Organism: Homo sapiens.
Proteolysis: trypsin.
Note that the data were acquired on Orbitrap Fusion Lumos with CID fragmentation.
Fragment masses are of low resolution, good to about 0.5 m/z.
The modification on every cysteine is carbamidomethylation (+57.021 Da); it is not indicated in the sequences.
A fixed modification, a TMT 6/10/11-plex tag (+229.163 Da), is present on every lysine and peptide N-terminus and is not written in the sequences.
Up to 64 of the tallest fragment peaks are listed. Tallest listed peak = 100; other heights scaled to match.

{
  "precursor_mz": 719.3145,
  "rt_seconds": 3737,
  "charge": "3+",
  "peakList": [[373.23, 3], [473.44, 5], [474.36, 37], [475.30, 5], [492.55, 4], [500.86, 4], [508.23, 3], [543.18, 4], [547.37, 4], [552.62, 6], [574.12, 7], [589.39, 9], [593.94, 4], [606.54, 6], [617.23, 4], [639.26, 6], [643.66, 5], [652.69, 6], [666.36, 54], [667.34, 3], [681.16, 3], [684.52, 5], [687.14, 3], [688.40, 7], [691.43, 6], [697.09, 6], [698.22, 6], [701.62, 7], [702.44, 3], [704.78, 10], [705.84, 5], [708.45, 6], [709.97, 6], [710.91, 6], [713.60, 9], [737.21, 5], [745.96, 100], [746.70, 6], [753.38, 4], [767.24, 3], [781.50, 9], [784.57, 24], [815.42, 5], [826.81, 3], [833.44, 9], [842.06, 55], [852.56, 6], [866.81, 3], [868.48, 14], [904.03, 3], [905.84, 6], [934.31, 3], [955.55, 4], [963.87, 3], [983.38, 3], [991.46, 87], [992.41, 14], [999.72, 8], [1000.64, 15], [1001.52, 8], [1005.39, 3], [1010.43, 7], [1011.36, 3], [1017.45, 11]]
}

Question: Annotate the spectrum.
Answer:
- y6, 666.36
- y7, 781.50
- y10, 1010.43
- y14++, 784.57
- y15++, 842.06
- b2, 474.36
- b3, 589.39
- b10++, 688.40
- b11++, 745.96
- b14++, 868.48
- b16++, 991.46
- b6-H2O, 1000.64
- prec-H2O+++, 713.60
- b2 isotope, 475.30
- y6 isotope, 667.34
- y10 isotope, 1011.36

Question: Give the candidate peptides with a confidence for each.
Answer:
#1 EDDRSWQGTADGGMMDR	almost certain, 99%

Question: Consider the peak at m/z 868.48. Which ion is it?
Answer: For m/z 868.48, the assignment is b14++: the first 14 residues (EDDRSWQGTADGGM), charge 2+.